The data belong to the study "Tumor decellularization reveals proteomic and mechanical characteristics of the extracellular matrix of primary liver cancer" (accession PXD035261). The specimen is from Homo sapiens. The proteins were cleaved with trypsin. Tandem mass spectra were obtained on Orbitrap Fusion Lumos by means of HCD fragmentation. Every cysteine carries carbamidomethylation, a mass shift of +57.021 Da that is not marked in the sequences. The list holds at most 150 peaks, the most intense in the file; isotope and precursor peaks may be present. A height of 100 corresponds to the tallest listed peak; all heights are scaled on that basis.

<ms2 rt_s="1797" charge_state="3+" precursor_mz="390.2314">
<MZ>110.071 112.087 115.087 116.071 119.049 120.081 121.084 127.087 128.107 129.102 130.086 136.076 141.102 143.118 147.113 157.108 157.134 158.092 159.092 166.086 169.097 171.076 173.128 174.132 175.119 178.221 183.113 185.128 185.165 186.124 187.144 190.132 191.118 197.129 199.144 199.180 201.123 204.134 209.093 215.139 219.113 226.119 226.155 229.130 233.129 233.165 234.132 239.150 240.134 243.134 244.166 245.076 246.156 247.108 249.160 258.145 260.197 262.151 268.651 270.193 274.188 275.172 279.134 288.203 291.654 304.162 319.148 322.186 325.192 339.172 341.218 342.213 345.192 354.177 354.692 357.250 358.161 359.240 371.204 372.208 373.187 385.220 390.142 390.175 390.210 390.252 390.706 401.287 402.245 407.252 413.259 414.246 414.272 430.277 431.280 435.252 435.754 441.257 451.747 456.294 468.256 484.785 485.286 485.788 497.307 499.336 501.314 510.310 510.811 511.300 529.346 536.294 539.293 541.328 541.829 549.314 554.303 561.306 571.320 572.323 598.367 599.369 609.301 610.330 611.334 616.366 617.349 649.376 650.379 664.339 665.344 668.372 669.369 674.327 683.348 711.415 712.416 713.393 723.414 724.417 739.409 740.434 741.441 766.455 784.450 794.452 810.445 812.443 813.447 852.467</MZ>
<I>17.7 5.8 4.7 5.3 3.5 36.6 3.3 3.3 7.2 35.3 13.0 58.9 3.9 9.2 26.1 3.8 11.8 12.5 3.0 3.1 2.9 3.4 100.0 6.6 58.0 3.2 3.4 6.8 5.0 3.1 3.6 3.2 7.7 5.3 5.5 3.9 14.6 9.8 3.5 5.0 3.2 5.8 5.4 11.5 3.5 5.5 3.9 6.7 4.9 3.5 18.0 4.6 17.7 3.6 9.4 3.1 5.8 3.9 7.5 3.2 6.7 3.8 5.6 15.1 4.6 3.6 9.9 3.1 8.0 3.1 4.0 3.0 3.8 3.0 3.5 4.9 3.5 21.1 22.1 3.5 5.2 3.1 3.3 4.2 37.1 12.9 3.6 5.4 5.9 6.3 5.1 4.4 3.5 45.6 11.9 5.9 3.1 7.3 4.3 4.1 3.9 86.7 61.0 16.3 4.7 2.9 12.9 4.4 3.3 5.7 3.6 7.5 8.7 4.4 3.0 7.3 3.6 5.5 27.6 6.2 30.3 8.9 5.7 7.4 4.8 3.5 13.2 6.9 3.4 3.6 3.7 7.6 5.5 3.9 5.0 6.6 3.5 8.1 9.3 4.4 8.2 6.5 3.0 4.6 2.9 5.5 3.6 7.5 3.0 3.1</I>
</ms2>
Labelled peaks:
112.087,R-17 immonium
141.102,int. PA-28
157.108,y1-18
157.134,int. AL-28
158.092,y1-17
169.097,int. PA
173.128,a2
174.132,a2 iso1
175.119,y1
183.113,b2-18
185.128,int. AL
201.123,b2
229.130,y2-17
240.134,int. PAA
246.156,y2
342.213,y3-17
359.240,y3
371.204,int. VRD
372.208,int. VRD iso1
430.277,y4
431.280,y4 iso1
435.252,y8(2+)
435.754,y8(2+) iso1
456.294,b4
468.256,int. VRDP
484.785,y9(2+)
485.286,y9(2+) iso1
485.788,y9(2+) iso2
501.314,y5
541.328,y10(2+)
541.829,y10(2+) iso1
571.320,b5
572.323,b5 iso1
598.367,y6
599.369,y6 iso1
668.372,b6
711.415,a7
712.416,a7 iso1
713.393,y7
739.409,b7
810.445,b8
852.467,y8-17
First choice: SIVRDPAALAR (99%)
Mods: none; Precursor mass error: -0.0 ppm; Matched intensity: 48%; Bond coverage: 10 of 10; Source protein: Galactose-3-O-sulfotransferase 4 (GAL3ST4, Q96RP7); Organism: Homo sapiens; Measured neutral mass: 1167.672 Da; Order not fixed by the main ion series: none